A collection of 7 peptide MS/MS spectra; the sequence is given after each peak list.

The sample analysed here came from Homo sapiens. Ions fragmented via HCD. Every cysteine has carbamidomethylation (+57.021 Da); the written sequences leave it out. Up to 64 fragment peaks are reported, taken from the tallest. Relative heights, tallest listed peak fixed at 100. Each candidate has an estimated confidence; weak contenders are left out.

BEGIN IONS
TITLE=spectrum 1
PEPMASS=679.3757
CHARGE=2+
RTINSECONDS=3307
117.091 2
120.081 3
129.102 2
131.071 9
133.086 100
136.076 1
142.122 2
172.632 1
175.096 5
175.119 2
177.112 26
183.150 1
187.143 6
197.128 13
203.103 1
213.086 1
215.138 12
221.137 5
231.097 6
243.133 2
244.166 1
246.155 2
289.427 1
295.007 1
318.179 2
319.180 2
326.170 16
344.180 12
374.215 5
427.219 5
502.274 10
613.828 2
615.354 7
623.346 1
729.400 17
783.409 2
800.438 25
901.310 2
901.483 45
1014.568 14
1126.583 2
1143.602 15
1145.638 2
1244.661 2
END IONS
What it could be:
- ITQ[Deamidated]LTANLQQAR - near certain, 99%
Mods: deamidation on Q3
Error: +0.5 ppm
Protein: A-kinase anchor protein 9 (AKAP9, Q99996)
Protein positions: 207-218
Peak labels:
175.119,y1
246.155,y2
374.215,y3
502.274,y4
615.354,y5
729.400,y6
800.438,y7
901.483,y8
1014.568,y9
1143.602,y10
1244.661,y11
215.138,b2
344.180,b3
783.409,y7-NH3
1126.583,y10-NH3
613.828,y11-H2O^2+
197.128,b2-H2O
326.170,b3-H2O
187.143,a2
203.103,int TQ[Deamidated]-CO
213.086,int TQ[Deamidated]-H2O
231.097,int TQ[Deamidated]
243.133,int Q[Deamidated]L

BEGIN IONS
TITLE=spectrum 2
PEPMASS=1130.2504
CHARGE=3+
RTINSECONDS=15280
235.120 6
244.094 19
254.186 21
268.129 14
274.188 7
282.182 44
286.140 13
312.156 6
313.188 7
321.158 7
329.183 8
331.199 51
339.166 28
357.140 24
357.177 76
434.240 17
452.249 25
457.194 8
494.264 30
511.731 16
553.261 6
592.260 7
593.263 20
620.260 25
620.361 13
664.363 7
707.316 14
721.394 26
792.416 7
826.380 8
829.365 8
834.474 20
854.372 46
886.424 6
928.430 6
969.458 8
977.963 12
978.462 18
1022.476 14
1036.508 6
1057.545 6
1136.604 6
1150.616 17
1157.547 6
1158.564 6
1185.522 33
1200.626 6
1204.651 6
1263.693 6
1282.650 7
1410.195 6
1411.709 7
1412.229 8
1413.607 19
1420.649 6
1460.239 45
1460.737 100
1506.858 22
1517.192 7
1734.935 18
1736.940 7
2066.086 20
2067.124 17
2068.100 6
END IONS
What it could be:
- STPAIPPMMYPHPAYPMPFITTILGGLYPSK - very likely, 90%
Mods: none
Error: +5.4 ppm
Protein: Galectin-9 (LGALS9, O00182)
Protein positions: 209-239
Peak labels:
331.199,y3
494.264,y4
721.394,y7
834.474,y8
1506.858,y14
1734.935,y16
2066.086,y19
1150.616,y21^2+
1411.709,y25^2+
1460.239,y26^2+
286.140,b3
357.177,b4
664.363,b7
313.188,y3-H2O
268.129,b3-H2O
339.166,b4-H2O
452.249,b5-H2O
329.183,a4
282.182,int PAI
457.194,int PPMM
620.260,int PPMMY
1460.737,y26^2+ M+1

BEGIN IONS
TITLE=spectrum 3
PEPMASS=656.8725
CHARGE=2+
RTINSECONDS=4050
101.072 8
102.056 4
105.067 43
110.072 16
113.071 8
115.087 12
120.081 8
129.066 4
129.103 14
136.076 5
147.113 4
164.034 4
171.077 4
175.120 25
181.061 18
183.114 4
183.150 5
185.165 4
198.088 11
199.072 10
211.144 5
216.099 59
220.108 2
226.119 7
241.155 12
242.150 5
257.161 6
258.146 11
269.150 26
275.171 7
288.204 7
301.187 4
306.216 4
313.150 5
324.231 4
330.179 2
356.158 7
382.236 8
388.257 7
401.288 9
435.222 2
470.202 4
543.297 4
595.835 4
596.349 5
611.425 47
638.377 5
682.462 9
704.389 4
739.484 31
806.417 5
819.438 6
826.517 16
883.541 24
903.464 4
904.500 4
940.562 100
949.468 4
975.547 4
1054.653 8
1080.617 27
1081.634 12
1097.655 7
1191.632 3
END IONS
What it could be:
- SQR[Deamidated]GGSGAPILLR - near certain, 99%
Mods: citrullination on R3
Error: +3.5 ppm
Protein: Persulfide dioxygenase ETHE1, mitochondrial (ETHE1, O95571)
Protein positions: 14-26
Peak labels:
175.120,y1
288.204,y2
401.288,y3
611.425,y5
682.462,y6
739.484,y7
826.517,y8
883.541,y9
940.562,y10
1097.655,y11
216.099,b2
1080.617,y11-NH3
198.088,b2-H2O
199.072,b2-NH3
356.158,b3-NH3
470.202,b5-NH3
129.066,int GA
183.150,int PI-CO
211.144,int PI
226.119,int GAP
313.150,int SGAP
324.231,int PIL
101.072,imm(Q)

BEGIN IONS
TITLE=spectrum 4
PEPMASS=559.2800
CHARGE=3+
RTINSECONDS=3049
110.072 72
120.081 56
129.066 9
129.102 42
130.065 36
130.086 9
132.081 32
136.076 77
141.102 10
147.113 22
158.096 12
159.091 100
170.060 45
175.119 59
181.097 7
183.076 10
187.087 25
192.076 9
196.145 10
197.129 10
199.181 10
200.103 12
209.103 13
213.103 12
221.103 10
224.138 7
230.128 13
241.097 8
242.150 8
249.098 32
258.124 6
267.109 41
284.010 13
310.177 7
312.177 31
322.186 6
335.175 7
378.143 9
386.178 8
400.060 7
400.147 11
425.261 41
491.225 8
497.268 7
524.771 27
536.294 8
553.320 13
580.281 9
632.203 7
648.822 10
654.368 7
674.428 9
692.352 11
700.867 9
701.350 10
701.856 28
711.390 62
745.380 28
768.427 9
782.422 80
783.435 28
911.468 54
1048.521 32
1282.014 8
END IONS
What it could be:
- WAQLEHEAGTQLHR - near certain, 99%
Mods: none
Error: -2.7 ppm
Protein: Peroxisomal sarcosine oxidase (PIPOX, Q9P0Z9)
Protein positions: 75-88
Peak labels:
175.119,y1
312.177,y2
425.261,y3
553.320,y4
654.368,y5
711.390,y6
782.422,y7
911.468,y8
1048.521,y9
524.771,y9^2+
745.380,y13^2+
258.124,b2
386.178,b3
536.294,y4-NH3
580.281,y10-H2O^2+
701.350,y12-NH3^2+
230.128,a2
129.066,int AG
200.103,int AQ
242.150,int QL
249.098,int EH-H2O
267.109,int EH
110.072,imm(H)
159.091,imm(W)

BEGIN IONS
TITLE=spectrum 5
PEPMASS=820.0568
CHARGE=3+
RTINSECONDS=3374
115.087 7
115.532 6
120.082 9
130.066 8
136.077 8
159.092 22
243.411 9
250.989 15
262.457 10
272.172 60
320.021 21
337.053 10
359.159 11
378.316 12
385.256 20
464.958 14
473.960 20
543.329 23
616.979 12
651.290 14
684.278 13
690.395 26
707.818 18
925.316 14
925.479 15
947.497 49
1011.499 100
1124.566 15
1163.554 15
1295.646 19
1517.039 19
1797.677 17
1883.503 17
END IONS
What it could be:
- TSSGSMSPLWEGNLSSM[Oxidation]FGTLPR - very likely, 90%
Mods: oxidation on M17
Error: +7.4 ppm
Protein: Cytohesin-interacting protein (CYTIP, O60759)
Protein positions: 308-330
Peak labels:
272.172,y2
385.256,y3
543.329,y5
690.395,y6
1011.499,y9
1124.566,y10
1295.646,y12
947.497,y9-CH4SO
120.082,imm(F)
159.092,imm(W)

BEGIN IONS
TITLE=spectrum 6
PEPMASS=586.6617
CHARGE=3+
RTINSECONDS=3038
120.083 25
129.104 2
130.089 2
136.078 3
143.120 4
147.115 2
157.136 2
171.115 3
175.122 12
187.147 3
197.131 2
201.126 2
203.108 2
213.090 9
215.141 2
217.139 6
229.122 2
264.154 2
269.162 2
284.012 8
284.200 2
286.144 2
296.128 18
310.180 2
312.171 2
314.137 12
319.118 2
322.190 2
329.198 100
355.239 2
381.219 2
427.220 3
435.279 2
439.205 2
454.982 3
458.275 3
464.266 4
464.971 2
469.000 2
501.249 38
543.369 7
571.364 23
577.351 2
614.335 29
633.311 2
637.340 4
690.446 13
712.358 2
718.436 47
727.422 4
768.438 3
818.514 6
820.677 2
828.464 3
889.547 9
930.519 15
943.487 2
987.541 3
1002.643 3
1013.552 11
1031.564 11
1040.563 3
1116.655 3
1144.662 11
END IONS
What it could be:
- RTLSLFPDTLLGDPGR - near certain, 99%
Mods: none
Error: +9.1 ppm
Protein: Potassium voltage-gated channel subfamily A member 6 (KCNA6, P17658)
Protein positions: 57-72
Peak labels:
175.122,y1
329.198,y3
501.249,y5
614.335,y6
727.422,y7
828.464,y8
458.275,b4
571.364,b5
718.436,b6
930.519,b8
1031.564,b9
1144.662,b10
312.171,y3-NH3
1013.552,b9-H2O
543.369,a5
1116.655,a10
143.120,int LG-CO
171.115,int LG
187.147,int TL-CO
197.131,int TL-H2O
201.126,int LS
213.090,int PD
215.141,int TL
284.200,int LLG
286.144,int LGD
296.128,int PDT-H2O
314.137,int PDT
120.083,imm(F)

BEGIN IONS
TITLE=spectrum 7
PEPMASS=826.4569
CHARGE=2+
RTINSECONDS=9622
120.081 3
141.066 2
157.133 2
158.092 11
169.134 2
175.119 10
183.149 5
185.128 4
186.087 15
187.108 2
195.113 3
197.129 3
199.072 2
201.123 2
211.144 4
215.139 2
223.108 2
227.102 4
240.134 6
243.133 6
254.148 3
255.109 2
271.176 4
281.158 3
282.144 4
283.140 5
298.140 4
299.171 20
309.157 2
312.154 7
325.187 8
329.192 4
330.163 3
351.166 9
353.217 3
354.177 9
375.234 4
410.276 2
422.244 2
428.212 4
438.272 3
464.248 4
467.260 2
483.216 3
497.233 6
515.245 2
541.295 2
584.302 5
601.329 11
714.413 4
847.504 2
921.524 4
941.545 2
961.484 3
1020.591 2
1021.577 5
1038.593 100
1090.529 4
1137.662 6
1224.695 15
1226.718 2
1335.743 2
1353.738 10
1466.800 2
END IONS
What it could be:
- NALESVPLNLPESLR - near certain, 99%
Mods: none
Error: +3.1 ppm
Protein: Mimecan (OGN, P20774)
Protein positions: 223-237
Peak labels:
175.119,y1
375.234,y3
601.329,y5
714.413,y6
941.545,y8
1038.593,y9
1137.662,y10
1224.695,y11
1353.738,y12
186.087,b2
299.171,b3
428.212,b4
515.245,b5
584.302,y5-NH3
1020.591,y9-H2O
281.158,b3-H2O
282.144,b3-NH3
497.233,b5-H2O
158.092,a2
271.176,a3
157.133,int AL-CO
169.134,int VP-CO
183.149,int PL-CO
185.128,int AL
187.108,int SV
197.129,int VP
201.123,int SL
211.144,int PL
215.139,int LE-CO
227.102,int PE
243.133,int LE
312.154,int LES-H2O
325.187,int PLN
330.163,int LES
438.272,int PLNL